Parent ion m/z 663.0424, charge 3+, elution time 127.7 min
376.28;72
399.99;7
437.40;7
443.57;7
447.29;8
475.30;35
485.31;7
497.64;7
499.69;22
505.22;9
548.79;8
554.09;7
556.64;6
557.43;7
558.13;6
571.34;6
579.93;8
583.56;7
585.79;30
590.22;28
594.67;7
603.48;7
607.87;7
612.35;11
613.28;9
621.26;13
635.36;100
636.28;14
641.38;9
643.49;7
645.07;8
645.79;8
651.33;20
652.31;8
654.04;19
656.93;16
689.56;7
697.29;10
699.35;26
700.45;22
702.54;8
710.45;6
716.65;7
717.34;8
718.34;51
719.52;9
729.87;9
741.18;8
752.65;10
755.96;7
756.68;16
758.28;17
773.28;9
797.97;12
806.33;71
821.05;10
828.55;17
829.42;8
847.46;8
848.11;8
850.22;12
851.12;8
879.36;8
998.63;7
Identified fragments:
m/z 376.28: y1
m/z 475.30: y2
m/z 590.22: y3
m/z 718.34: y5
m/z 828.55: b5
m/z 998.63: b7
m/z 499.69: b7²⁺
m/z 557.43: b8²⁺
m/z 585.79: b9²⁺
m/z 635.36: b10²⁺
m/z 699.35: b12²⁺
m/z 806.33: b14²⁺
m/z 719.52: y5 13C
m/z 829.42: b5 13C
Possible identities:
- [+229.1629]-DELLQGLDGVGADVK[+229.1629]	almost certain, 99%
Mods: a TMT 6/10/11-plex tag on the N-terminus and a TMT 6/10/11-plex tag on K15
Chemical formula: C81[13C]8H149N19[15N]2O29
Calculated monoisotopic mass: 1986.1039 Da
Explained intensity: 50%
Bond coverage: 8 of 14
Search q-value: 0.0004
Protein: Uncharacterized protein (PAPYR_6262, A0ABQ8UFT9)
Organism: Paratrimastix pyriformis
Order not shown by the fragments: D1-Q5, G6-L7, G11-A12

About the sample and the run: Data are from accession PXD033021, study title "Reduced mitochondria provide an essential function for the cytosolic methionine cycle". Taxon: Paratrimastix pyriformis. Recorded for this sample: material: cells; tmt channels: differential centrifugation subcellular fractions (LOPIT). Proteolysis was carried out with trypsin. These are CID spectra acquired on Orbitrap Fusion. The fragment scans are low resolution (about ±0.5 m/z).